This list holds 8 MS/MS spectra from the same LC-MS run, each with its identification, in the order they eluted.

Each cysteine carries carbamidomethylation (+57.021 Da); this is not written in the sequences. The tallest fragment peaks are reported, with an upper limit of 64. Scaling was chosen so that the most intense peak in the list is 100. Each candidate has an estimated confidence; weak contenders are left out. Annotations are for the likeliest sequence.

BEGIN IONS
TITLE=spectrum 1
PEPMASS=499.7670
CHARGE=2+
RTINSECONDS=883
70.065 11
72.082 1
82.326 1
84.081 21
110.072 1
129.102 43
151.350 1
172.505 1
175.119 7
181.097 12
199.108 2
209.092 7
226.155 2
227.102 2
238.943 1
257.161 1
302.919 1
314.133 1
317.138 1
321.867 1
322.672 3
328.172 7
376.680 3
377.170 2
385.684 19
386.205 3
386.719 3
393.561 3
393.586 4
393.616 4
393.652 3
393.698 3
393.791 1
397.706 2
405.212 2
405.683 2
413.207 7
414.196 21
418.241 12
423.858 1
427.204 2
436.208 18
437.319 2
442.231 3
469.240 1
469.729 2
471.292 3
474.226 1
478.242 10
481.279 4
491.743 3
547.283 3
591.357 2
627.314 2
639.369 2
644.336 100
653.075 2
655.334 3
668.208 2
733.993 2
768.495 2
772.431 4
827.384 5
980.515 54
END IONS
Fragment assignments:
y6: 644.336
imm(K-NH3): 84.081
y4: 418.241
imm(P): 70.065
b2-H2O: 209.092
y1: 175.119
y7: 772.431
y5: 547.283
y7++: 386.719
y6++: 322.672
int KPES: 442.231
b2: 227.102
a2: 199.108
y6-NH3: 627.314
imm(V): 72.082
y2-NH3: 257.161
int PES: 314.133
Rank 1: EPKPESGVR
Probability correct: 99%
Close rivals: nothing close
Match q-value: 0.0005; Order not fixed by the main ion series: E1-P2, S6-V8

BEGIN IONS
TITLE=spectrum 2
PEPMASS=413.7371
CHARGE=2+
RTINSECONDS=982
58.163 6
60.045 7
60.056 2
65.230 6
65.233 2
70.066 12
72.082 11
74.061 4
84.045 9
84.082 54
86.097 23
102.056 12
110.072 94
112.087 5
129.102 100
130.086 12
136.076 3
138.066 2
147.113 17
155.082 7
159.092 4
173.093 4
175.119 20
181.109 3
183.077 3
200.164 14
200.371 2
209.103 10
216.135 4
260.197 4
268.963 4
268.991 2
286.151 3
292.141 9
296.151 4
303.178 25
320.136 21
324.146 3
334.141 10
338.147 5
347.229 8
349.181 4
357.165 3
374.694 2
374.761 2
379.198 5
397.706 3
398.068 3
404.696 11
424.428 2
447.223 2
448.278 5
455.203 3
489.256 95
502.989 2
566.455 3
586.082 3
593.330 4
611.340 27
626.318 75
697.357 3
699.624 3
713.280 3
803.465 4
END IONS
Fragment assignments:
y1-H2O: 129.102
imm(K-NH3): 84.082
y5: 611.340
imm(L/I): 86.097
y1: 147.113
y1-NH3: 130.086
y3: 347.229
a1: 60.045
y4: 448.278
b3: 379.198
b2: 216.135
y5-H2O: 593.330
y2: 260.197
imm(T): 74.061
imm(Y): 136.076
Rank 1: SKYTSIK
Probability correct: 90%
Close rivals: nothing close
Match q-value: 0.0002; Order not fixed by the main ion series: S1-K2

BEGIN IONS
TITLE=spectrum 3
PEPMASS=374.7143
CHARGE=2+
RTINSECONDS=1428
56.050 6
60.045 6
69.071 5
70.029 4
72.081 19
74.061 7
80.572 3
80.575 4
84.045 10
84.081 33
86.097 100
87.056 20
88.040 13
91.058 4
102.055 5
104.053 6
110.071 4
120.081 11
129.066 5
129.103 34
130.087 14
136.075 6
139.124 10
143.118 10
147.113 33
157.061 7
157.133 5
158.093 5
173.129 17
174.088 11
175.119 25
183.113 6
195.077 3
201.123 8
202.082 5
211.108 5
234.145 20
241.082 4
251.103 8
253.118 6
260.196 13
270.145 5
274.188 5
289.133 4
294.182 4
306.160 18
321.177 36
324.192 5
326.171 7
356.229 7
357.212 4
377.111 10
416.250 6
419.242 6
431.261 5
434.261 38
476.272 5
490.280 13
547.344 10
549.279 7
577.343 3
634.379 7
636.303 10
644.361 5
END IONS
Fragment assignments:
imm(L/I): 86.097
y4: 434.261
y3: 321.177
y1-H2O: 129.103
y1: 147.113
imm(K-NH3): 84.081
a1: 87.056
y2: 234.145
int SL-CO: 173.129
y1-NH3: 130.087
a2: 174.088
y5: 547.344
int SL: 201.123
y6: 634.379
int SL-H2O: 183.113
imm(S): 60.045
y4-H2O: 416.250
b2: 202.082
Rank 1: NSLLSSK
Probability correct: 99%
Close rivals: nothing close
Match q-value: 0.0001; Order not fixed by the main ion series: none

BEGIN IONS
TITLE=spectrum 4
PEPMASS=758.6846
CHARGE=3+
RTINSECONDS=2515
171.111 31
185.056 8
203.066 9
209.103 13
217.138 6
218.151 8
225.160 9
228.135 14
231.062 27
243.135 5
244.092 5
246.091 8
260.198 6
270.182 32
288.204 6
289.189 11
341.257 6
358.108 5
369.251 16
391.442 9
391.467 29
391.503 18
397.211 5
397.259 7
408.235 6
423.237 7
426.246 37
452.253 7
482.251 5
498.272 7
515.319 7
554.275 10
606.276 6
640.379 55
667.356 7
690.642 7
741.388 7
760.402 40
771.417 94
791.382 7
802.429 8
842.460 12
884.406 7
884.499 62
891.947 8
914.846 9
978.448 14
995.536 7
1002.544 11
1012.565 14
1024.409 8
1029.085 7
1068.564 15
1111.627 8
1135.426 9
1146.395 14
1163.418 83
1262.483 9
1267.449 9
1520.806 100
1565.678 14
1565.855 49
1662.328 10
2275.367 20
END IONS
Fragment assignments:
y7: 771.417
b10: 1163.418
y8: 884.499
y6: 640.379
y4: 426.246
b2: 231.062
b10-NH3: 1146.395
int VQ: 228.135
y9: 1012.565
int HA: 209.103
y3: 289.189
b11: 1262.483
a2: 203.066
a10: 1135.426
y10: 1111.627
int MN: 246.091
y2: 218.151
y9-NH3++: 498.272
int TIHA: 423.237
y9-NH3: 995.536
y4-H2O: 408.235
int NE: 244.092
Rank 1: DDMNEEDKGEVQIMTIHAAK
Probability correct: 90%
Close rivals: nothing close
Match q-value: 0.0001; Order not fixed by the main ion series: M3-E10, T15-I16, A19-K20
Likely co-fragmented peptide: VAVVVSPTPPEKPEPETPSAIK/3 at m/z 758.09, with b2 171.111, y2 260.198, b3 270.182, b4 369.251, y5 515.319, y8 842.460, y10 1068.564

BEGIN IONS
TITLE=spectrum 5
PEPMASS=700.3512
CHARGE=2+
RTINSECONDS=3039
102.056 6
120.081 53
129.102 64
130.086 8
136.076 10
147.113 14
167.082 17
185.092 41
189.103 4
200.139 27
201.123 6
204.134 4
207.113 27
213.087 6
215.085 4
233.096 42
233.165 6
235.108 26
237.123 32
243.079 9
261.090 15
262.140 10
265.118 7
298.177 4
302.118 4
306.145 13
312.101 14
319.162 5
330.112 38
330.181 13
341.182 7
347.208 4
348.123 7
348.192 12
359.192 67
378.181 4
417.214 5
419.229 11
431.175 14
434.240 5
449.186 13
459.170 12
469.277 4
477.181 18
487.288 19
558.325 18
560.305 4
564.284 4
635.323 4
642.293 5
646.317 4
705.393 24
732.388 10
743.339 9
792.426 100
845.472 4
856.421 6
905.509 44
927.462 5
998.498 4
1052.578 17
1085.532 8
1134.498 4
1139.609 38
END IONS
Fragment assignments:
y7: 792.426
y3: 359.192
y1-H2O: 129.102
imm(F): 120.081
y8: 905.509
a2: 233.096
int PD-CO: 185.092
y10: 1139.609
b3-H2O: 330.112
int AK: 200.139
int SF-CO: 207.113
int SF: 235.108
y6: 705.393
y4: 487.288
b4-H2O: 477.181
y5: 558.325
y9: 1052.578
b2: 261.090
y1: 147.113
int SFI-H2O: 330.181
int SFA: 306.145
int SFI: 348.192
int ISFA: 419.229
y2: 262.140
b2-H2O: 243.079
y1-NH3: 130.086
b3: 348.123
y3-H2O: 341.182
int PD: 213.087
int IS: 201.123
a1: 102.056
int SFAK: 434.240
y4-H2O: 469.277
int FAK: 347.208
Rank 1: EMSFISFAKPDK
Probability correct: 99%
Close rivals: nothing close
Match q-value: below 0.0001; Order not fixed by the main ion series: E1-M2

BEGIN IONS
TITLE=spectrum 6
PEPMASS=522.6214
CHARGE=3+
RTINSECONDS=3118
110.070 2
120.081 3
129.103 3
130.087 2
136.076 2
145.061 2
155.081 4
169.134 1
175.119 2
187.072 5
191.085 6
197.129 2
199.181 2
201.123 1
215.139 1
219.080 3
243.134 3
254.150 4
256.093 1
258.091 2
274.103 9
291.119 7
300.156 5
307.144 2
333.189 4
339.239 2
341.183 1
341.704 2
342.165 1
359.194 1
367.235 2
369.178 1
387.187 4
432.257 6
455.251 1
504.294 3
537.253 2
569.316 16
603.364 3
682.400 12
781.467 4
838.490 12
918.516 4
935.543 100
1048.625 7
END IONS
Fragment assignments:
y9: 935.543
y5: 569.316
y8: 838.490
y6: 682.400
int SGE: 274.103
y10: 1048.625
a2: 191.085
y4: 432.257
int GEL: 300.156
int GE: 187.072
int PGV: 254.150
int SGEL: 387.187
int PG: 155.081
y7: 781.467
y9-NH3: 918.516
y3: 333.189
int PGVLH: 504.294
int PGVLHV: 603.364
int EL: 243.134
b2: 219.080
y1: 175.119
b3-H2O: 258.091
int LPGV: 367.235
int SG: 145.061
y6++: 341.704
imm(H): 110.070
int EL-CO: 215.139
int SGE-H2O: 256.093
Rank 1: MSGELLPGVLHVSAR
Probability correct: 99%
Close rivals: nothing close
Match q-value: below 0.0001; Order not fixed by the main ion series: M1-S2, G3-L5, S13-A14

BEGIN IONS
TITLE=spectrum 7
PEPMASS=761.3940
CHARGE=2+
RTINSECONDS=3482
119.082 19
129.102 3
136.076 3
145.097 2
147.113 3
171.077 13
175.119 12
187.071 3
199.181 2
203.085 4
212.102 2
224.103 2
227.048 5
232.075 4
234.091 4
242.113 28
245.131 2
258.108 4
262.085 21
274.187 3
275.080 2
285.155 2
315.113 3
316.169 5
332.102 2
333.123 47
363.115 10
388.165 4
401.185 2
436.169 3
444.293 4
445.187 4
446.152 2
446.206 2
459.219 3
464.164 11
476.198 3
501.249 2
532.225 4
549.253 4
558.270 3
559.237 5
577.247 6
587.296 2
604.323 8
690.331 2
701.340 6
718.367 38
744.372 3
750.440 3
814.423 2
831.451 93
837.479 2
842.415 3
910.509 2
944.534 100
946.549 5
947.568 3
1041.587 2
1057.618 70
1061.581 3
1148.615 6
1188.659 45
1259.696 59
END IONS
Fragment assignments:
y8: 944.534
y7: 831.451
y9: 1057.618
y11: 1259.696
b3: 333.123
y10: 1188.659
y6: 718.367
b2: 262.085
y1: 175.119
b4: 464.164
int CAM: 363.115
y5: 604.323
b5: 577.247
y6-NH3: 701.340
int AML: 316.169
b5-H2O: 559.237
y4: 444.293
int CA: 232.075
int INCG: 445.187
int AM: 203.085
a2: 234.091
a5: 549.253
int INC: 388.165
y2: 274.187
b3-H2O: 315.113
int CAML: 476.198
a4: 436.169
y5-NH3: 587.296
y7-NH3: 814.423
b6: 690.331
b4-H2O: 446.152
int NCG: 332.102
int IINC: 501.249
int ML: 245.131
int NC: 275.080
Rank 1: TCAMLIINCGIVR selected as M+1
Probability correct: 90%
Close rivals: nothing close
Order not fixed by the main ion series: T1-C2, G10-I11

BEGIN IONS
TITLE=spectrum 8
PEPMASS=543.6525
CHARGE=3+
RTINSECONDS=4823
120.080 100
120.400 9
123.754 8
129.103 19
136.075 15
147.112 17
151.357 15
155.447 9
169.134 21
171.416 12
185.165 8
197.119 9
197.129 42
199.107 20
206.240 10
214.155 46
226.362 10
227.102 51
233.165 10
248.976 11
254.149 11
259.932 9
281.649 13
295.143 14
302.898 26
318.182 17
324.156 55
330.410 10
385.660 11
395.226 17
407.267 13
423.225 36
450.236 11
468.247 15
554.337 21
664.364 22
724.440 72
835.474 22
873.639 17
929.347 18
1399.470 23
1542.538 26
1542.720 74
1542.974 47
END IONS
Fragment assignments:
imm(F): 120.080
y6: 724.440
int PEP: 324.156
a2: 214.155
int PEPV: 423.225
b6: 664.364
y7-NH3: 835.474
y4: 554.337
y1-H2O: 129.103
int GLF: 318.182
y1: 147.112
b4: 468.247
y3: 407.267
b4-H2O: 450.236
Rank 1: QIPEPVLQGLFFLK
Probability correct: 90%
Close rivals: nothing close
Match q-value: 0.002; Order not fixed by the main ion series: Q1-E4, P5-V6, L7-Q8, G9-L10, F12-L13

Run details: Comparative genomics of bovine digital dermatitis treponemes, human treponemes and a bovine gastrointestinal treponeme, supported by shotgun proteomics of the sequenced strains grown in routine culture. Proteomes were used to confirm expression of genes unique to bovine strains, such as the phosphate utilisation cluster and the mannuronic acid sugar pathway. Conditions of this sample: organism: Treponema phagedenis; material: cell pellet. The digestion used trypsin. The data come from Q Exactive.